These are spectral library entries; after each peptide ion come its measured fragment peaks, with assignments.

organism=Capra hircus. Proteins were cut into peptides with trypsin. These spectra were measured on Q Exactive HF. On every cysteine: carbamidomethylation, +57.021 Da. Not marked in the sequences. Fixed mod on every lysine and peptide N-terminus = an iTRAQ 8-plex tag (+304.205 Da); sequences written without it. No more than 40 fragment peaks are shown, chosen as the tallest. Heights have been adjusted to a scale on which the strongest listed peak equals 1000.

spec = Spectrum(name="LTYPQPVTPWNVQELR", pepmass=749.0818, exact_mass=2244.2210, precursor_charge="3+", data=[(1338.71,287,"y_11+"),(1142.60,591,"y_9+"),(1041.55,838,"y_8+"),(944.51,356,"y_7+"),(907.52,568,"b_5+"),(814.06,168),(758.42,334,"y_6+"),(754.34,153),(682.40,1000,"b_3+"),(664.40,531,"b_3-H2O+"),(654.41,302,"a_3+"),(636.40,198),(545.31,244,"y_4+"),(542.29,240),(519.34,717,"b_2+"),(501.33,762,"b_2-H2O+"),(418.29,831,"b_1+"),(350.24,150),(305.21,267,"whole tag"),(298.18,372,"internal PVT"),(288.20,275,"y_2+"),(284.14,225,"internal PW"),(227.42,944),(226.12,652,"internal PQ"),(221.19,237),(203.18,231),(201.18,259),(201.12,239,"internal VT"),(198.12,177,"internal PQ-CO"),(197.13,239,"internal PV"),(175.12,374,"y_1+"),(171.39,235),(169.13,693,"internal PV-CO"),(163.11,149),(159.09,192,"W immonium"),(147.11,320),(136.08,743,"Y immonium"),(125.07,201)])
Estimated probability: 0.99

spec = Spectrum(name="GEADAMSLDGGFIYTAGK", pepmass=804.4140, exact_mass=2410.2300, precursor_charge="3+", data=[(1309.63,326),(1308.59,234,"b_11+"),(966.46,264,"b_7+"),(948.44,491,"b_7-H2O+"),(918.49,210),(879.41,641,"b_6+"),(844.50,286),(843.48,329,"y_5+"),(749.39,579),(748.37,841,"b_5+"),(680.42,442,"y_4+"),(677.34,1000,"b_4+"),(579.38,469,"y_3+"),(509.35,222),(508.34,872,"y_2+"),(491.28,322,"b_2+"),(459.76,708),(451.31,547,"y_1+"),(305.21,343,"whole tag"),(286.14,203),(229.12,219),(227.44,400),(227.41,440),(226.12,492),(223.20,353),(221.19,323),(219.19,626),(205.19,425),(204.55,207),(203.18,572),(201.18,687),(199.11,264),(171.30,238),(171.22,214),(149.12,211),(147.11,494),(145.10,262),(136.08,870,"Y immonium"),(110.07,365),(104.05,283,"M immonium")])
Estimated probability: 0.99